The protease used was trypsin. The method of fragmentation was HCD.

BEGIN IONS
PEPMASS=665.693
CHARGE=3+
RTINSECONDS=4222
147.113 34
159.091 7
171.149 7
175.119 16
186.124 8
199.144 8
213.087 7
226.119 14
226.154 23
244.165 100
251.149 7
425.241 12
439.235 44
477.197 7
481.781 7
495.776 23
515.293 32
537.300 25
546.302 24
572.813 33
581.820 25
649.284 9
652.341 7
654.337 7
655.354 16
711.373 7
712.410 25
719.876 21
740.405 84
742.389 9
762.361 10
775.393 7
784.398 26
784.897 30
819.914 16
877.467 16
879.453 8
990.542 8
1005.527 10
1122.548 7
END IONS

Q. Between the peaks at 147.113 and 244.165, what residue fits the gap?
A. Peak-to-peak difference 97.052; matches proline (P), residue mass 97.053.

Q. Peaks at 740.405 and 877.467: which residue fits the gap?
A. It works out to 137.062, which fits histidine (H) (residue mass 137.059).

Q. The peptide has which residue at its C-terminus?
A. Lysine, written K.

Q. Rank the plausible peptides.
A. RISASPQHLTAFEEAIPK
Match confidence: confident, 99%

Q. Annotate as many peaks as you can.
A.
147.113 y1
226.119 int(PQ)
226.154 y2-H2O
244.165 y2
251.149 int(HL)
439.235 b8²⁺
477.197 int(AFEE)
495.776 b9²⁺
515.293 b5
537.300 b10-H2O²⁺
546.302 b10²⁺
572.813 b11-H2O²⁺
581.820 b11²⁺
655.354 b12²⁺
712.410 a7
719.876 b13²⁺
740.405 b7
775.393 b14-H2O²⁺
784.398 b14²⁺
784.897 b14²⁺+i
819.914 b15²⁺
877.467 b8
990.542 b9
1005.527 y9

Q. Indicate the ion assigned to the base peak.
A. Identity of m/z 244.165: y2 - the last 2 residues (PK), charge 1+.

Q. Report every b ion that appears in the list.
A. b5, b7, b8, b9, b10, b11, b12, b13, b14 and b15.

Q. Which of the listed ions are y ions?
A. y1, y2 and y9.

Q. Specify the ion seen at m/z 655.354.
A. What appears at m/z 655.354 is b12²⁺, namely the first 12 residues (RISASPQHLTAF), charge 2+.